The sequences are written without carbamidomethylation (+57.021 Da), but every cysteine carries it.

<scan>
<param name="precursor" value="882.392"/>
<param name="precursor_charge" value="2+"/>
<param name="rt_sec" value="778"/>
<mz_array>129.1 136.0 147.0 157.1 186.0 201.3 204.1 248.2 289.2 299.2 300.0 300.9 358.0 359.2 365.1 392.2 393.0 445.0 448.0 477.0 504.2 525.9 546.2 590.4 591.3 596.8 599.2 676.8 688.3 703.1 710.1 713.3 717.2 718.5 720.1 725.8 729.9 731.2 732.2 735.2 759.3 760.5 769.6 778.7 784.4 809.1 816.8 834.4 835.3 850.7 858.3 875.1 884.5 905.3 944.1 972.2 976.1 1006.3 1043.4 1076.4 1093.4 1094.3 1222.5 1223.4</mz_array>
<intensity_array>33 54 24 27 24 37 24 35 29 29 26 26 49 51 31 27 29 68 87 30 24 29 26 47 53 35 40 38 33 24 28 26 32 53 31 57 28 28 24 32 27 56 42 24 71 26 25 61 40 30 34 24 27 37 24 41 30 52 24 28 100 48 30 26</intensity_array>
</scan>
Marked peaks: 129.1 [y(1)-H2O+], 147.0 [y(1)+], 248.2 [y(2)+], 393.0 [b(4)-H2O+], 504.2 [y(9)++], 591.3 [y(5)+], 725.8 [y(13)++], 834.4 [y(7)+], 835.3 [y(7)+ isotope], 905.3 [y(8)+], 1006.3 [y(9)+], 1076.4 [y(10)-NH3+], 1093.4 [y(10)+], 1094.3 [y(10)+ isotope], 1222.5 [y(11)+], 1223.4 [y(11)+ isotope]
Potential peptides:
1) EPSPMESTANETNQTK, 99%
Mods: none
Calculated monoisotopic mass: 1762.7680 Da
Matched intensity: 29%
Backbone bonds with an ion: 9 of 15
Measured neutral mass: 1762.769 Da

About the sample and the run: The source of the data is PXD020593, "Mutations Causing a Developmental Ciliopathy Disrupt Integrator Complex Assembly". Organisms in this study: Drosophila melanogaster and Homo sapiens. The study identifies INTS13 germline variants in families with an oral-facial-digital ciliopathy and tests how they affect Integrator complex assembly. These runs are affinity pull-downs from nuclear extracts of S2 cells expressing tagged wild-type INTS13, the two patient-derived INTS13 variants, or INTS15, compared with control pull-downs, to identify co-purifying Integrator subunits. Protease: trypsin. Instrument = Orbitrap Fusion. MS2 resolution: low (0.5 m/z tolerance).